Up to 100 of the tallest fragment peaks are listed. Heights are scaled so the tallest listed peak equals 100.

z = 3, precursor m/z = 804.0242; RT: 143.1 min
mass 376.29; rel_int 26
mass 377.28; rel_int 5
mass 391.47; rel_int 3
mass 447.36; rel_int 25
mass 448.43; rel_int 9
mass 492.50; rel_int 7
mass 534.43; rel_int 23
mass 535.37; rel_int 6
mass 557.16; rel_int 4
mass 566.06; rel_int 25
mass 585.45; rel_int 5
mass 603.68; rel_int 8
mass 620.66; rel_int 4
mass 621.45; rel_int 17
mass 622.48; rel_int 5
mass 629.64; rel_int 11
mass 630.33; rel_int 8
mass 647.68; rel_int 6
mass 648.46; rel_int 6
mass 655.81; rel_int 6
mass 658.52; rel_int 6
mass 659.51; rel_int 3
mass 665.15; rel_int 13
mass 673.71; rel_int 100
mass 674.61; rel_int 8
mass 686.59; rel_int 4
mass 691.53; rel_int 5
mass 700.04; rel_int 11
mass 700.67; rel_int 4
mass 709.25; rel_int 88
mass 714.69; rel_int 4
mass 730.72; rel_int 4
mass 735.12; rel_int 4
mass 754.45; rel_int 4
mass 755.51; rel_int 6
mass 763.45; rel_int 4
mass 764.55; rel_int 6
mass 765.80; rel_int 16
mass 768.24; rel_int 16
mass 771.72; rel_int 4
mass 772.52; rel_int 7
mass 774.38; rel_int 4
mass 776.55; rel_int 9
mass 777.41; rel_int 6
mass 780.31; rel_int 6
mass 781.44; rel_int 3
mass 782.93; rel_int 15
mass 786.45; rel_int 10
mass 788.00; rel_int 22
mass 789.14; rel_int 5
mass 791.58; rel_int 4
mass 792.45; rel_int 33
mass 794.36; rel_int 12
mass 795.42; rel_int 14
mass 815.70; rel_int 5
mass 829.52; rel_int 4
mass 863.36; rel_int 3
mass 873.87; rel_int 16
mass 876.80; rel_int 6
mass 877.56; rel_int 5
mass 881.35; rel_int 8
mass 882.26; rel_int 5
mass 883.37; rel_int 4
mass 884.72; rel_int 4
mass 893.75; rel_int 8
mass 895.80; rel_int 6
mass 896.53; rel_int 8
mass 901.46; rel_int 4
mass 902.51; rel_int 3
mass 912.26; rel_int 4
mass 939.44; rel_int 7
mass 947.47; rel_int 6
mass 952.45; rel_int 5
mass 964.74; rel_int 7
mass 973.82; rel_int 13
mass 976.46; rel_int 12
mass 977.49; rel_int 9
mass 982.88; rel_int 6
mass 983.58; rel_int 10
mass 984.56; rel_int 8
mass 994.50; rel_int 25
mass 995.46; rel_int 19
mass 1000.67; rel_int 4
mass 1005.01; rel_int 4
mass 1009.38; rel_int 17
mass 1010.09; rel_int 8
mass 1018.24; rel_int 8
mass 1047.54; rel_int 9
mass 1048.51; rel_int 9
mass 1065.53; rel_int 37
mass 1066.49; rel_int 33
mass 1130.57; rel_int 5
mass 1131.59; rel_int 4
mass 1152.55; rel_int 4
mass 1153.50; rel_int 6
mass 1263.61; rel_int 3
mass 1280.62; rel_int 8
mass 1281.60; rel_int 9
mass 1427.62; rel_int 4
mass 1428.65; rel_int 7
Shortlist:
1. SGEEDFESLASQFSDC[Carbamidomethyl]SSAK[TMT6plex]	secure, 99%
Chemical formula: C97[13C]4H153N24[15N]O41S; Theoretical neutral mass: 2409.0481 Da; Precursor mass error: +1.1 ppm; Share of listed intensity explained: 54%; Bond coverage: 13 of 19; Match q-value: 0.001; Neutral mass: 2409.051 Da; Residues whose order the peaks leave open: S1-F6, D15-C16
Interpreted peaks:
| m/z | ion |
|---|---|
| 376.29 | y1 |
| 377.28 | y1 M+1 |
| 447.36 | y2 |
| 448.43 | y2 M+1 |
| 534.43 | y3 |
| 535.37 | y3 M+1 |
| 566.06 | y8^2 |
| 621.45 | y4 |
| 622.48 | y4 M+1 |
| 673.71 | y10^2 |
| 700.04 | y11-H2O^2 |
| 709.25 | y11^2 |
| 763.45 | y5-H2O |
| 765.80 | y12^2 |
| 794.36 | b7 |
| 863.36 | b8-H2O |
| 873.87 | y14^2 |
| 881.35 | b8 |
| 882.26 | b8 M+1 |
| 896.53 | y6 |
| 976.46 | b9-H2O |
| 977.49 | b9-H2O M+1 |
| 983.58 | y7 |
| 984.56 | y7 M+1 |
| 994.50 | b9 |
| 995.46 | b9 M+1 |
| 1018.24 | b19^2 |
| 1047.54 | b10-H2O |
| 1065.53 | b10 |
| 1130.57 | y8 |
| 1131.59 | y8 M+1 |
| 1152.55 | b11 |
| 1280.62 | b12 |
| 1427.62 | b13 |

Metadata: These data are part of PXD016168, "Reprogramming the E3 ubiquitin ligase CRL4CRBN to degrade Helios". In terms of species, the sample is from Homo sapiens. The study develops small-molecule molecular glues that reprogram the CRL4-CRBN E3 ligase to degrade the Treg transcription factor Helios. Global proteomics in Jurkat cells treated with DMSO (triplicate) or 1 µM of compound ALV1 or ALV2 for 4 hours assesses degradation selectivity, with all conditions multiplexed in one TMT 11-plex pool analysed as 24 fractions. The proteins underwent trypsin digestion. The instrument in this experiment was Orbitrap Fusion Lumos; ions were fragmented by CID. Fragments were measured at unit resolution, so match them within 0.5 m/z.